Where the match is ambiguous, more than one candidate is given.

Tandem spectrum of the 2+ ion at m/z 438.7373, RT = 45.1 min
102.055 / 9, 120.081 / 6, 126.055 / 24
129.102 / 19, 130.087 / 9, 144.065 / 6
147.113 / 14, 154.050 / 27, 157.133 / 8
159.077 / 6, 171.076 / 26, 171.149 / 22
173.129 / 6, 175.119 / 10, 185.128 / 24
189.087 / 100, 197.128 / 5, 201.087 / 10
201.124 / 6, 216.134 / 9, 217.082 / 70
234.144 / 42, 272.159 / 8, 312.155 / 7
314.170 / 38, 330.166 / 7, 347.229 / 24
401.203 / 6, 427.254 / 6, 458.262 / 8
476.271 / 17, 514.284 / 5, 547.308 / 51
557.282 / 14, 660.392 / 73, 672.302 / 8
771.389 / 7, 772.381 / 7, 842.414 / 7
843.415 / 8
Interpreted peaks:
mz,ion
147.113,y1 +K
234.144,y2 +S
347.229,y3 +I
476.271,y4 +E
547.308,y5 +A
660.392,y6 +L
217.082,b2 +SE
330.166,b3 +L
401.203,b4 +A
129.102,y1-H2O
130.087,y1-NH3
216.134,y2-H2O
458.262,y4-H2O
312.155,b3-H2O
189.087,a2
157.133,int(LA-CO)
173.129,int(IS-CO)
185.128,int(LA)
201.087,int(AE)
201.124,int(IS)
314.170,int(ELA)
427.254,int(LAEI)
102.055,imm E
Best candidate: SELAEISK
How sure: 0.99
Alternative assignments: none close
PTMs: none
Molecular formula: C37H65N9O15
Backbone bonds with an ion: 6 of 7
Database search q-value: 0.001

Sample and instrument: Protease: trypsin. Data were collected on Q Exactive.